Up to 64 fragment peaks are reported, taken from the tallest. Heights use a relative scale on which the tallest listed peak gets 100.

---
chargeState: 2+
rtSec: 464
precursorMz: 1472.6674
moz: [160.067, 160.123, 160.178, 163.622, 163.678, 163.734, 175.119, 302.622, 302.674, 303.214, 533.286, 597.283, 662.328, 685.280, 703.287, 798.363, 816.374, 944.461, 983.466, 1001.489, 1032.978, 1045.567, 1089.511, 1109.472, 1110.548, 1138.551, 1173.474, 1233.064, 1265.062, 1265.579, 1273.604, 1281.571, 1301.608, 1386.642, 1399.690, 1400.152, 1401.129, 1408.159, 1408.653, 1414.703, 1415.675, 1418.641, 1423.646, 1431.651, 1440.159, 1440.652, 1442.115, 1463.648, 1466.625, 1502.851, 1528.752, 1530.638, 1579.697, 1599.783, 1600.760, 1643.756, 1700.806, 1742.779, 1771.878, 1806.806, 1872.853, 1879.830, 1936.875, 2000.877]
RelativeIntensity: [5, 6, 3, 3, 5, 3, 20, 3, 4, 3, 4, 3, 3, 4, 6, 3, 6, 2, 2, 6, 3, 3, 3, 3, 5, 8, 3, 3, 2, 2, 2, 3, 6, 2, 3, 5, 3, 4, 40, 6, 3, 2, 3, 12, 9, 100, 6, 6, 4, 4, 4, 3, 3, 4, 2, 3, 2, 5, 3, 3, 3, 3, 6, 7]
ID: SQAETGEIKGHYLNATAGTC(cam)EEM(ox)M(ox)KR
Match probability: 0.99
Modifications: carbamidomethylation on C20, oxidation on M23 and oxidation on M24
Calculated monoisotopic mass: 2943.3161 Da
Error: +1.4 ppm
Observed mass: 2943.320 Da
Assignments: [(175.119, "y1"), (1138.551, "b11"), (2000.877, "y17"), (1001.489, "b10"), (1463.648, "prec-H2O²⁺"), (1301.608, "b12"), (1414.703, "b13"), (816.374, "b8"), (703.287, "b7"), (1936.875, "y17-CH4SO"), (1742.779, "y15-CH4SO"), (1110.548, "a11"), (685.280, "b7-H2O"), (1528.752, "b14"), (1599.783, "b15"), (533.286, "y4-CH4SO"), (1771.878, "b17"), (1109.472, "y9-CH4SO"), (798.363, "b8-H2O"), (1806.806, "y15"), (1530.638, "y13"), (1173.474, "y9"), (597.283, "y4"), (662.328, "y5-CH4SO"), (303.214, "y2"), (1265.062, "y22²⁺"), (1700.806, "b16"), (944.461, "b9"), (983.466, "b10-H2O")]

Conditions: The sample was taken from Brachypodium distachyon. Sample details: material: leaf; health: healthy; extract: co-immunoprecipitation eluate, in-gel trypsin digest. Digestion of the proteins employed trypsin. Fragment spectra were generated by HCD and measured on Q Exactive HF.